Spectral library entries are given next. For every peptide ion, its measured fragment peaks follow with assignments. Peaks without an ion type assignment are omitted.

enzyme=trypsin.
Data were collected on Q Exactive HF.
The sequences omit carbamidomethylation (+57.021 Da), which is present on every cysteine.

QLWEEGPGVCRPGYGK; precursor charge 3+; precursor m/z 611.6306
129.10 100 y1-18
130.09 28 y1-17
133.04 10 imm(C(cam))
136.08 91 imm(Y)
147.11 57 y1
159.09 88 imm(W)
186.12 13 y2-18
187.11 11 y2-17
204.13 31 y2
212.10 11 int. GPG
214.15 58 a2
224.14 34 b2-18
225.12 13 b2-17
242.15 10 b2
411.20 10 b3-17
521.27 14 y5
545.77 52 y10(2+)
574.29 72 y11(2+)
605.62 12 parent-18(3+)
605.95 28 parent-17(3+)
629.80 17 y12-18(2+)
638.80 10 y12(2+)
639.30 10 y12(2+) M+1
694.32 31 y13-18(2+)
703.33 17 y13(2+)
796.37 15 y14(2+)
837.40 55 y7
993.49 34 y9
996.49 35 b9
1090.54 14 y10
1147.55 15 y11
Confidence: 0.99

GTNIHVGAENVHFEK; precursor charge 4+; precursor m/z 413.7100
120.08 100 imm(F)
129.10 38 y1-18
130.09 25 y1-17
131.08 27 a2
141.07 8 b2-18
147.11 34 y1
159.08 14 b2
228.13 7 int. VGA
253.13 4 b5-18(2+)
255.11 4 b3-18
258.14 19 y2-18
276.16 5 y2
280.64 7 y4(2+)
365.19 14 int. NIH
405.21 5 y3-18
422.88 14 y11(3+)
423.22 27 y3
442.72 6 y7-18(2+)
487.24 10 y8(2+)
505.25 6 b5-18
515.75 13 y9(2+)
560.28 24 y4
565.29 6 y10(2+)
633.81 8 y11(2+)
659.35 7 y5
773.40 8 y6
902.43 8 y7
1030.49 13 y9
Confidence: 0.99

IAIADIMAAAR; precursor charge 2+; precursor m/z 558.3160
86.10 100 imm(L/I)
157.13 23 a2
175.12 4 y1
185.13 31 b2
298.21 3 b3
300.16 4 int. IAD
388.23 7 y4
519.27 13 y5
632.36 12 y6
747.38 19 y7
818.42 24 y8
931.51 15 y9
1002.52 3 y10
Confidence: 0.99

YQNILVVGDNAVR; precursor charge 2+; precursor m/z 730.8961
101.07 15 imm(Q)
136.08 100 imm(Y)
175.12 28 y1
275.10 9 b2-17
292.13 47 b2
341.22 6 int. NIL
406.17 33 b3
459.27 25 y4
491.26 11 a4
519.26 12 b4
631.32 28 y6
829.45 48 y8
942.54 58 y9
1055.62 5 y10
Confidence: 0.99

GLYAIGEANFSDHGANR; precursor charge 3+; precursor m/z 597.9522
136.08 100 imm(Y)
143.12 21 a2
157.13 15 int. AI-28
159.08 5 int. GE-28
171.11 11 b2
173.09 4 int. EA-28
175.12 14 y1
185.13 8 int. AI
186.09 4 int. AN
187.07 13 int. GE
201.09 6 int. EA
207.11 15 int. YA-28
235.11 15 int. YA
242.15 7 int. AIG
258.11 5 int. GEA
277.64 3 y5(2+)
300.16 4 int. IGE
334.18 27 b3
360.20 4 y3
377.22 5 a4
405.21 14 b4
417.22 18 y4
452.20 7 y8(2+)
500.71 2 y9-17(2+)
509.23 8 y9(2+)
536.23 3 y10-17(2+)
544.75 16 y10(2+)
554.28 31 y5
600.26 2 y11-18(2+)
609.27 3 y11(2+)
628.78 4 y12-18(2+)
629.26 7 y12-17(2+)
637.78 26 y12(2+)
669.30 8 y6
685.81 3 y13-17(2+)
694.32 11 y13(2+)
729.84 3 y14(2+)
730.34 5 y14(2+) M+1
756.33 25 y7
903.40 15 y8
1017.45 11 y9
1088.48 11 y10
1274.53 7 y12
Confidence: 0.99

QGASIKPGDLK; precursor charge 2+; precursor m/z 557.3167
84.05 12 imm(Q-17)
84.08 45 imm(K-17)
86.10 56 imm(L/I)
101.07 13 a1
101.11 4 imm(K)
129.10 100 y1-18
130.09 29 y1-17
147.11 52 y1
158.09 4 a2
168.08 8 b2-18
169.06 4 b2-17
173.13 3 int. SI-28
186.09 22 b2
201.12 3 int. SI
239.11 4 b3-18
240.10 8 b3-17
242.19 15 y2-18
257.12 10 b3
260.20 78 y2
270.11 8 int. PGD
326.15 8 b4-18
327.13 14 b4-17
383.19 12 int. PGDL
398.20 13 int. KPGD
418.72 4 b9-18(2+)
439.23 3 b5-18
440.22 3 b5-17
484.77 3 y10-17(2+)
511.29 13 y5-18
529.30 52 y5
548.31 48 parent-18(2+)
548.81 49 parent-17(2+)
567.33 4 b6-18
657.39 24 y6
770.48 4 y7
836.43 12 b9-18
837.41 18 b9-17
854.43 4 b9
857.51 12 y8
928.55 8 y9
985.56 8 y10
Confidence: 0.99